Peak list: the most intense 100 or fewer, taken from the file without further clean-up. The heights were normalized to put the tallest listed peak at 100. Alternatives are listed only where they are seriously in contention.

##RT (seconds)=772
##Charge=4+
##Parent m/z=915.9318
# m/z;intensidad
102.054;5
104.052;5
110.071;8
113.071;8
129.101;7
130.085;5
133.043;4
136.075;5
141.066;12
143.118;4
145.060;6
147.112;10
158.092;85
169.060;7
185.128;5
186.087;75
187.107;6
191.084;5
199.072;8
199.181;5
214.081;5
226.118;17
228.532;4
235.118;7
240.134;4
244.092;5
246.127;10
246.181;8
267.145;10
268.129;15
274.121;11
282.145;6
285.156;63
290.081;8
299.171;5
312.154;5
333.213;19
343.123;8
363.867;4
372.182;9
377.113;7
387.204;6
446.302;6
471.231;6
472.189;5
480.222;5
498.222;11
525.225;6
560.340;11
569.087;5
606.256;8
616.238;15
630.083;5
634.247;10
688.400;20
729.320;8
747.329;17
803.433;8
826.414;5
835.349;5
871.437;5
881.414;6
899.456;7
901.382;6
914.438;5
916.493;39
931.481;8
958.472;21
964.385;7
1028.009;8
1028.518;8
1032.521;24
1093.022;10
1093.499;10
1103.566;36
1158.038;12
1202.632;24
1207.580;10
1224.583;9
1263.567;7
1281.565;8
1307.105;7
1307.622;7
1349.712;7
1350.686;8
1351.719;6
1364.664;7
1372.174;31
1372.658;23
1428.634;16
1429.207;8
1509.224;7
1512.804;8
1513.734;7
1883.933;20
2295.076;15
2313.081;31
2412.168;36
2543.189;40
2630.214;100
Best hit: NAVSGSEC[Carbamidomethyl]LLSMVEEGNPHHYFVATQDQNLSVK
Confidence: 99%
Close rivals: none found
Calculated mass: 3659.6984 Da
Mass error: -0.1 ppm
Cleavages seen: 22 of 32
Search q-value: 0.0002
Order taken from the database: N1-A2, G5-L9, G16-N17, P18-Y21
Ion assignments: 147.112 = y1 | 246.181 = y2 | 333.213 = y3 | 446.302 = y4 | 560.340 = y5 | 688.400 = y6 | 803.433 = y7 | 931.481 = y8 | 1032.521 = y9 | 1103.566 = y10 | 1202.632 = y11 | 1349.712 = y12 | 1883.933 = y16 | 1028.009 = y18²⁺ | 2313.081 = y20 | 2412.168 = y21 | 2543.189 = y22 | 2630.214 = y23 | 1372.174 = y24²⁺ | 186.087 = b2 | 285.156 = b3 | 372.182 = b4 | 129.101 = y1-H2O | 130.085 = y1-NH3 | 2295.076 = y20-H2O | 1263.567 = y22-NH3²⁺ | 1307.105 = y23-NH3²⁺ | 169.060 = b2-NH3 | 267.145 = b3-H2O | 268.129 = b3-NH3 | 498.222 = b6-H2O | 901.382 = b9-NH3 | 158.092 = a2 | 145.060 = internal SG | 187.107 = internal VS | 235.118 = internal PH | 244.092 = internal QD | 246.127 = internal C[Carbamidomethyl]L-CO | 274.121 = internal C[Carbamidomethyl]L | 290.081 = internal EC[Carbamidomethyl] | 377.113 = internal SEC[Carbamidomethyl] | 387.204 = internal C[Carbamidomethyl]LL | 102.054 = Imm-E | 104.052 = Imm-M | 110.071 = Imm-H | 133.043 = Imm-C(cam) | 136.075 = Imm-Y | 1028.518 = y18²⁺ 13C

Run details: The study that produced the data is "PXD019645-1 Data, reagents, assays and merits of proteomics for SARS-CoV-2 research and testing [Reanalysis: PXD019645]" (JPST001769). The peptides result from digestion with trypsin. The instrument used was Orbitrap Fusion Lumos.